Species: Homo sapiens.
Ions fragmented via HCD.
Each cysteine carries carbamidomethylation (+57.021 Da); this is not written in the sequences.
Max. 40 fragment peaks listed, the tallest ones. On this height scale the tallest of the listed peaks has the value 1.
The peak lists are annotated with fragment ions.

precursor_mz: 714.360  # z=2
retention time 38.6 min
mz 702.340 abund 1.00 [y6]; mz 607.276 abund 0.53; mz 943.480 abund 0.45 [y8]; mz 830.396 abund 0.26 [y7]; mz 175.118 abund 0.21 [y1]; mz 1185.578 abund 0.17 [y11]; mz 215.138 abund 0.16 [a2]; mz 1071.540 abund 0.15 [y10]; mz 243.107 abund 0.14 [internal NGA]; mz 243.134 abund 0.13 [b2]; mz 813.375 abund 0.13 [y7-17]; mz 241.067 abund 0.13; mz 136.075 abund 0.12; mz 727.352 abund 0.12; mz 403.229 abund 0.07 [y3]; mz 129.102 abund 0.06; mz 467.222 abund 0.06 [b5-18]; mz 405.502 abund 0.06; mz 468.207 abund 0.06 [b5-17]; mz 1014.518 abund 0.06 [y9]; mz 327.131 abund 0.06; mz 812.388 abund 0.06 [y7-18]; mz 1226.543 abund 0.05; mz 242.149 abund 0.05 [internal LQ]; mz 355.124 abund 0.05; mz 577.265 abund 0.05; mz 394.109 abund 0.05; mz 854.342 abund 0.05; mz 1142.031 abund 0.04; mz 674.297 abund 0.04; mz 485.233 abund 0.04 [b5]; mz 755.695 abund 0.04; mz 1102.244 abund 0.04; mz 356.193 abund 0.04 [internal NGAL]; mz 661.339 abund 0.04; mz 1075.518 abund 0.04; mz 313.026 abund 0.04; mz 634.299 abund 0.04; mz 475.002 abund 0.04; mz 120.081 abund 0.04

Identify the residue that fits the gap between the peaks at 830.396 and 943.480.
Observed difference: 113.084. Matching residue: leucine or isoleucine (L/I). Residue mass: 113.084.

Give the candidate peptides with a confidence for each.
LENGALQPSDLDR
ID confidence: very strong

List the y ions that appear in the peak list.
y1, y3, y6, y7, y8, y9, y10 and y11.

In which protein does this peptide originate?
Serine/threonine-protein kinase 24 (STK24, Q9Y6E0), residues 349 to 361.

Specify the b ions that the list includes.
b2 and b5.

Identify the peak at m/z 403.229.
m/z 403.229 is labelled y3, which refers to the last 3 residues (LDR), charge 1+.